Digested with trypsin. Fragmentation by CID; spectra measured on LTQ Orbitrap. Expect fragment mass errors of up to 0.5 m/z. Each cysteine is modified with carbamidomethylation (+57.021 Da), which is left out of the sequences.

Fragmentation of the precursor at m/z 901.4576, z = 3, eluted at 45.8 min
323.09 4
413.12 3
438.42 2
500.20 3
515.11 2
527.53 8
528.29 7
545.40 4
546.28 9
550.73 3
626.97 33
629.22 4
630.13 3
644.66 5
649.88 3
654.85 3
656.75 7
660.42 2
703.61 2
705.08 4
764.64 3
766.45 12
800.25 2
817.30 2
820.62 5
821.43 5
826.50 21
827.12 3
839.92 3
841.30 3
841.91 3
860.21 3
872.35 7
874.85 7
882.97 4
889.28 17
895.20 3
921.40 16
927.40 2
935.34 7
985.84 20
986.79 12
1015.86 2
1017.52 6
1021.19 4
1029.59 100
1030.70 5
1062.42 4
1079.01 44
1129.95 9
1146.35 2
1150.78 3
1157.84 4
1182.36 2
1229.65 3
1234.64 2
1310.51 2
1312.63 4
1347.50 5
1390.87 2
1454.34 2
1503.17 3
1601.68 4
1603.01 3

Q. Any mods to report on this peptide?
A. Yes, it bears cyclisation to pyroglutamate on the N-terminus.

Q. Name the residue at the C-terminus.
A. Arginine, written R.

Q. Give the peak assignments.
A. 703.61 = y6; 889.28 = y8; 1312.63 = y12; 921.40 = y17^2; 985.84 = y18^2; 1029.59 = y19^2; 1079.01 = y20^2; 1129.95 = y21^2; 546.28 = b5; 766.45 = y22-18^3

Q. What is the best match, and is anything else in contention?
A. [-17.0265]-QLYGTVSECAANILVNPADAEVKTR
Estimated probability: 99%
Other contenders: nothing close

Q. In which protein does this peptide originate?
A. Putative membrane-anchored protein (C8U37_1138, A0A2T5III2), residues 69 to 93.

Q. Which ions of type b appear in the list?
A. b5.